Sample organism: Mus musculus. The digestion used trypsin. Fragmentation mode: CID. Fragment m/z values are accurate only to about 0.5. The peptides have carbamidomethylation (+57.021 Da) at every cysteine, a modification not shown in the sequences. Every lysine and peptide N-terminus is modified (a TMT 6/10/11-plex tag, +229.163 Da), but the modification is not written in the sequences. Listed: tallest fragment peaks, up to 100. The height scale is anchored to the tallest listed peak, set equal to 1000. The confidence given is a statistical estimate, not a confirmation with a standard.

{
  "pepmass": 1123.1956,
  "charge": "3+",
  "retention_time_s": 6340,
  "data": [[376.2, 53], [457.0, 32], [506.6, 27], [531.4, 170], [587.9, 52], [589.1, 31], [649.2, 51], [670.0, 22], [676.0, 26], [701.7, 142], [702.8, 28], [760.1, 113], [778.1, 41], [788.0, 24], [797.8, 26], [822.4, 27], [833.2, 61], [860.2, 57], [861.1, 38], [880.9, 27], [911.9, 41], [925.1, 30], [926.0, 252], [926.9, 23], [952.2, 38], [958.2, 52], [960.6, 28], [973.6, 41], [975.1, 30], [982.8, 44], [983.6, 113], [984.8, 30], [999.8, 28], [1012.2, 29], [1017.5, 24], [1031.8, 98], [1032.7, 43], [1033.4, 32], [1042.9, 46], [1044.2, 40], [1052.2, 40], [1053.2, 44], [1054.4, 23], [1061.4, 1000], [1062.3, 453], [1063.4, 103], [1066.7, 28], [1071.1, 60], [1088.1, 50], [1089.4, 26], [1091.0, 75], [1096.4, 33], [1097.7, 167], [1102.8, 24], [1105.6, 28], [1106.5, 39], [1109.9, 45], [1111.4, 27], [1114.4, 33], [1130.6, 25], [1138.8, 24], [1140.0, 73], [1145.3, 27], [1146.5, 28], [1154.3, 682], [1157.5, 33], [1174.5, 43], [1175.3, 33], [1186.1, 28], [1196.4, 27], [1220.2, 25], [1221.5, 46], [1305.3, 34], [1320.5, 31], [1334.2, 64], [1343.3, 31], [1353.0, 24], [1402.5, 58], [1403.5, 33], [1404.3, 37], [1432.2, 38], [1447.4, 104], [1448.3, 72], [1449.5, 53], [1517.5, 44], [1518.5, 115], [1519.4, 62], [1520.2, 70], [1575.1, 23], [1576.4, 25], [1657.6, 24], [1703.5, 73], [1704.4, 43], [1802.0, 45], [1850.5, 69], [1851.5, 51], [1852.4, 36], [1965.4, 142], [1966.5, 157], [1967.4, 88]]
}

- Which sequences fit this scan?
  {"EFYQCDFDIAGQFDPMIPDAECLK": "firm"}

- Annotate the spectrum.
  376.2 -> y(1), 649.2 -> y(3), 778.1 -> y(4), 1061.4 -> y(7), 531.4 -> y(7)^2, 1174.5 -> y(8), 1402.5 -> y(10), 701.7 -> y(10)^2, 1517.5 -> y(11), 1447.4 -> b(9), 1518.5 -> b(10), 1703.5 -> b(12), 1850.5 -> b(13), 926.0 -> b(13)^2, 1965.4 -> b(14), 983.6 -> b(14)^2, 1031.8 -> b(15)^2, 1097.7 -> b(16)^2, 1154.3 -> b(17)^2, 760.1 -> y(4)-H2O or b(10)^2, 1062.3 -> y(7)+i, 1175.3 -> y(8)+i, 1403.5 -> y(10)+i, 1448.3 -> b(9)+i, 1519.4 -> b(10)+i, 1704.4 -> b(12)+i, 1851.5 -> b(13)+i, 1966.5 -> b(14)+i

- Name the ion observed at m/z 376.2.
  The annotation at m/z 376.2 is y(1), which stands for the last residue (K), charge 1+.

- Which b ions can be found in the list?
  b9, b10, b12, b13, b14, b15, b16 and b17.

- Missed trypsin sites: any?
  No missed sites.

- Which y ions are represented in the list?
  y1, y3, y4, y7, y8, y10 and y11.